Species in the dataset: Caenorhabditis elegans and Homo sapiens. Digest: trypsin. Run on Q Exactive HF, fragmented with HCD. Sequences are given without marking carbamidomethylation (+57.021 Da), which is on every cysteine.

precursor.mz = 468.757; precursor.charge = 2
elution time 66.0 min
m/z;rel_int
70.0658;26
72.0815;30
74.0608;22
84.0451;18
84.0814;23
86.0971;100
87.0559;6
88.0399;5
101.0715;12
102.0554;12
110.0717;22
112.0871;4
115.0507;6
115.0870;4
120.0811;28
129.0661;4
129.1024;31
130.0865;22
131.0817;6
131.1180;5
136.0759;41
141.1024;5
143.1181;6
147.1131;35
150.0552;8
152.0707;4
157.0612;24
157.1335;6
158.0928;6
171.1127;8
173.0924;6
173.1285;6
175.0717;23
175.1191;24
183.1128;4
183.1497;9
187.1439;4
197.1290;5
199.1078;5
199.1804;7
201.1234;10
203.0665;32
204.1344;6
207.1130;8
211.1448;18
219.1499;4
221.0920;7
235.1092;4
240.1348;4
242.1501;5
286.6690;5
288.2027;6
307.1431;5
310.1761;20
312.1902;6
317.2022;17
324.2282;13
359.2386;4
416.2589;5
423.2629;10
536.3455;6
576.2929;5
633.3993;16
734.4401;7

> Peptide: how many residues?
Residues: 8.

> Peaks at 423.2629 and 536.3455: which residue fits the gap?
Delta = 113.0826; match: leucine or isoleucine (L/I) (residue mass 113.0841).

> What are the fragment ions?
147.11 [y1 +K], 310.18 [y2 +Y], 423.26 [y3 +L], 536.35 [y4 +L], 633.40 [y5 +P], 317.20 [y5^2+], 734.44 [y6 +T], 203.07 [b2 +SD], 129.10 [y1-18], 130.09 [y1-17], 175.07 [a2], 171.11 [int. TP-28], 183.15 [int. PL-28], 199.11 [int. TP], 211.14 [int. PL], 312.19 [int. TPL], 324.23 [int. PLL], 70.07 [Imm-P], 74.06 [Imm-T], 84.08 [Imm-K-17], 86.10 [Imm-L/I], 88.04 [Imm-D], 136.08 [Imm-Y]

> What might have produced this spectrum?
SDTPLLYK
ID confidence: near certain
Close rivals: none found

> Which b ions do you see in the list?
b2.

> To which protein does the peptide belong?
Isoleucine--tRNA ligase, cytoplasmic (iars-1, Q21926, Caenorhabditis elegans), residues 404 to 411; number of other genes with the same peptide: 1.

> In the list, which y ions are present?
y1, y2, y3, y4, y5 and y6.

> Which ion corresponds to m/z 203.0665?
m/z 203.0665 is assigned as b2, that is, the first 2 residues (SD), charge 1+.